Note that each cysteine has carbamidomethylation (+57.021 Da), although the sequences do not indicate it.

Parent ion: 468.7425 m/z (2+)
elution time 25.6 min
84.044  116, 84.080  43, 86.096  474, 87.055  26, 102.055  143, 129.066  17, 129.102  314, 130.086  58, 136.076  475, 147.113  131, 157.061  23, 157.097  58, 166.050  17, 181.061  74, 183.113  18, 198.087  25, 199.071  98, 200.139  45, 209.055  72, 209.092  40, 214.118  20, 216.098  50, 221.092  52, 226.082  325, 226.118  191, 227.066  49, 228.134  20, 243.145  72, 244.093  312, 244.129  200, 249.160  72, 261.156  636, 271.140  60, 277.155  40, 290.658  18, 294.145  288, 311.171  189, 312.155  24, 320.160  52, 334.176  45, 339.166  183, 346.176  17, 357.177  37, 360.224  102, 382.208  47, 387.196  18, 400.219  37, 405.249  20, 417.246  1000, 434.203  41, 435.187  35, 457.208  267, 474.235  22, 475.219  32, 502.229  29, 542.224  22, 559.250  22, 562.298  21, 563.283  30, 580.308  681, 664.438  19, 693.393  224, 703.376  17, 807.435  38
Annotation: 147.113: y(1)+; 261.156: y(2)+; 360.224: y(3)+; 417.246: y(4)+; 580.308: y(5)+; 290.658: y(5)++; 693.393: y(6)+; 807.435: y(7)+; 244.093: b(2)+; 357.177: b(3)+; 129.102: y(1)-H2O+; 130.086: y(1)-NH3+; 243.145: y(2)-H2O+; 244.129: y(2)-NH3+; 400.219: y(4)-NH3+; 563.283: y(5)-NH3+; 226.082: b(2)-H2O+; 227.066: b(2)-NH3+; 339.166: b(3)-H2O+; 502.229: b(4)-H2O+; 559.250: b(5)-H2O+; 102.055: a(1)+; 216.098: a(2)+; 157.097: GV internal; 200.139: NL-CO internal; 214.118: VN internal; 221.092: YG internal; 228.134: NL internal; 249.160: LY-CO internal; 271.140: GVN internal; 277.155: LY internal; 320.160: YGV internal; 334.176: LYG internal; 434.203: YGVN internal; 84.044: imm(E-H2O); 84.080: imm(K-NH3); 86.096: imm(L/I); 87.055: imm(N); 136.076: imm(Y)
Suggested sequence: ENLYGVNK - near certain
Molecular formula: C41H65N11O14; Cleavages seen: 7 of 7; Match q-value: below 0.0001; Residues the ladder does not order: none

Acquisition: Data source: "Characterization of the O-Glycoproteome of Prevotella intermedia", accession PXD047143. This sample is of Prevotella intermedia ATCC 25611 = DSM 20706 origin. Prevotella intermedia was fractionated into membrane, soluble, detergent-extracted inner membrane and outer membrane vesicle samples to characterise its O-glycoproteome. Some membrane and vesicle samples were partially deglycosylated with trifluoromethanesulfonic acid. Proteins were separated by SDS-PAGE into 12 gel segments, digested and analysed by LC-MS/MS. Recorded for this sample: strain: ATCC 25611. Proteins were digested with trypsin. Data acquired on Orbitrap Fusion Lumos.